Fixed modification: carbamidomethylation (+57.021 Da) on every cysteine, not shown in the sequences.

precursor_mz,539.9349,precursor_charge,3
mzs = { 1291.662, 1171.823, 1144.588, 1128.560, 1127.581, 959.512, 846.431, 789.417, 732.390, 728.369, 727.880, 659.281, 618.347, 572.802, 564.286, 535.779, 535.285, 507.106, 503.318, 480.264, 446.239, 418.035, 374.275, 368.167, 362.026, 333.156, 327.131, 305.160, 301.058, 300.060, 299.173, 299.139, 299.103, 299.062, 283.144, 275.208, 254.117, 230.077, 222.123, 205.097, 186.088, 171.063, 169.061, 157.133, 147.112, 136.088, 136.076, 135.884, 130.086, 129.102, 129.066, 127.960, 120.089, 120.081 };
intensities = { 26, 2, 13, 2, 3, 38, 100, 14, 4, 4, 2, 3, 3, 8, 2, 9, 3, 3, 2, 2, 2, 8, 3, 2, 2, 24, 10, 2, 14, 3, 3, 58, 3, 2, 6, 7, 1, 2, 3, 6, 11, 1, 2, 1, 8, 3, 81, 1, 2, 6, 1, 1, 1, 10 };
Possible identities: {"YYFGQIGGNDEVKK": "very strong, 99%"}
PTMs: none; Chemical formula: C74H108N18O23; From protein: Uncharacterized protein LOC113493124 (LOC113493124, A0A7E5VEQ8); Position in protein: 729-742; Precursor neutral mass: 1616.783 Da; Order not fixed by the main ion series: G4-Q5
Annotation: immonium F = 120.081, y1-H2O = 129.102, y1-NH3 = 130.086, immonium Y = 136.076, y1 = 147.112, internal GQ = 186.088, internal FG = 205.097, internal ND = 230.077, y2 = 275.208, a2 = 299.139, internal GQI = 299.173, b2 = 327.131, internal FGQ = 333.156, y3 = 374.275, internal FGQI = 446.239, y9 2+ = 480.264, y4 = 503.318, y10-H2O 2+ = 535.285, y10-NH3 2+ = 535.779, y11-NH3 2+ = 564.286, y11 2+ = 572.802, y5 = 618.347, b5 = 659.281, y13 2+ = 727.880, y6 = 732.390, y7 = 789.417, y8 = 846.431, y9 = 959.512, y11-NH3 = 1127.581, y11 = 1144.588, y12 = 1291.662

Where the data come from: Species in the dataset: Spodoptera frugiperda and Trichoplusia ni. Sample conditions: strain: High Five; material: cells; extract: tryptic peptides, high pH reversed-phase prefractionated; method: MaxQuant Andromeda peak list, HCD FTMS. Proteins were subjected to digestion with trypsin. Peaks come from MaxQuant's processed lists, in which most multiply charged fragments are given as 1+.